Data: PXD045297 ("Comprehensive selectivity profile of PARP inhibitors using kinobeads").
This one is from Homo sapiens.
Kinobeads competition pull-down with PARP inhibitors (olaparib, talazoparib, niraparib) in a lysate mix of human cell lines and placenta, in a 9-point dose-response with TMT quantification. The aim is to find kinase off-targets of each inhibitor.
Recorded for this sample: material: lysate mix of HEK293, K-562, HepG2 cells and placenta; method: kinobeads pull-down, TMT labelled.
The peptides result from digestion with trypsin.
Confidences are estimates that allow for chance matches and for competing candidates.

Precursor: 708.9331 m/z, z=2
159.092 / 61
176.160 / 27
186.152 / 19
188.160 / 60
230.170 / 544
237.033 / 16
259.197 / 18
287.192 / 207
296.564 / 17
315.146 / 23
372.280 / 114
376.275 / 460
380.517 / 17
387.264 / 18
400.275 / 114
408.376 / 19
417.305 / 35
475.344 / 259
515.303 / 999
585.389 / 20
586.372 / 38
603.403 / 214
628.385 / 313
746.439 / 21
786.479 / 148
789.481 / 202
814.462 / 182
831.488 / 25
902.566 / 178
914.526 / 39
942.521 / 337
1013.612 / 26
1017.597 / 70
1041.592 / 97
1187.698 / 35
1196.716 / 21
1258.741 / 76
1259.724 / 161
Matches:
- [TMT6plex]-GLDLWQVK[TMT6plex] 99%
Mods: a TMT 6/10/11-plex tag on the N-terminus and a TMT 6/10/11-plex tag on K8
Chemical formula: C61[13C]8H111N13[15N]2O16
Calculated monoisotopic mass: 1415.8542 Da
Error: -1.8 ppm
Matched intensity: 86%
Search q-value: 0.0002
Source protein: Calreticulin (CALR, P27797)
Species: Homo sapiens
Peptide ends: one end was not made by the enzyme
Stretches of unproven order: none
Peaks accounted for:
376.28 y1 +K[TMT6plex]
475.34 y2 +V
603.40 y3 +Q
789.48 y4 +W
902.57 y5 +L
1017.60 y6 +D
287.19 b1 +[TMT6plex]-G
400.28 b2 +L
515.30 b3 +D
628.39 b4 +L
814.46 b5 +W
942.52 b6 +Q
1041.59 b7 +V
585.39 y3-H2O
586.37 y3-NH3
259.20 a1
372.28 a2
914.53 a6
315.15 internal WQ
159.09 imm. W
230.17 cleaved tag